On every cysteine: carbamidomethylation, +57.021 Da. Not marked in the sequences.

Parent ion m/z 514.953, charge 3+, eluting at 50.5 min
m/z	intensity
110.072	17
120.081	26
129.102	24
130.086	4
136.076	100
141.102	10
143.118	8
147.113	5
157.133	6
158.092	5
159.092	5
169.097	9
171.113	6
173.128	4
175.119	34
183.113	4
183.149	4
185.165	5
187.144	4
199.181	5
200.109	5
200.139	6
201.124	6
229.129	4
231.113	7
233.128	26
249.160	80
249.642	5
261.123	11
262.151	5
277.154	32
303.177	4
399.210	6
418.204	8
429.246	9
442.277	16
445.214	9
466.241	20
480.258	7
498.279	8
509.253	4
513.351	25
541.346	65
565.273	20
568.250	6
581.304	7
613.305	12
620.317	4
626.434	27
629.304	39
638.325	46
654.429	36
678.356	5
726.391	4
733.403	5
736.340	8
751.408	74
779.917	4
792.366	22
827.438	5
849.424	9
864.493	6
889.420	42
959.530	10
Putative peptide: RITAVIPYYGYAR (prob. 99%)
Theoretical neutral mass: 1541.8354 Da
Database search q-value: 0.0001
Measured neutral mass: 1541.837 Da
Explained peaks:
imm. Y: 136.076
y1-NH3: 158.092
y1: 175.119
y2-NH3: 229.129
b4: 442.277
y7^2: 445.214
y4: 466.241
a5: 513.351
b5: 541.346
a6: 626.434
y5: 629.304
b6: 654.429
y6: 792.366
y7: 889.420
Probable co-eluting peptide: EFATHPALIFQDR, charge 3, m/z 515.60; its peaks: y3 418.204, y4 565.273, y5 678.356, y8 959.530

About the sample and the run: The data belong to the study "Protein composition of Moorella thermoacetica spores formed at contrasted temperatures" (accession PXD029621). Taxon: Moorella thermoacetica ATCC 39073. Recorded for this sample: strain: ATCC 39073; material: spores; treatment: sporulation at 55 °C; medium: meat liver agar; extract: total spore protein extract. Digestion was done with trypsin. Fragmentation: HCD; instrument: Exactive Plus.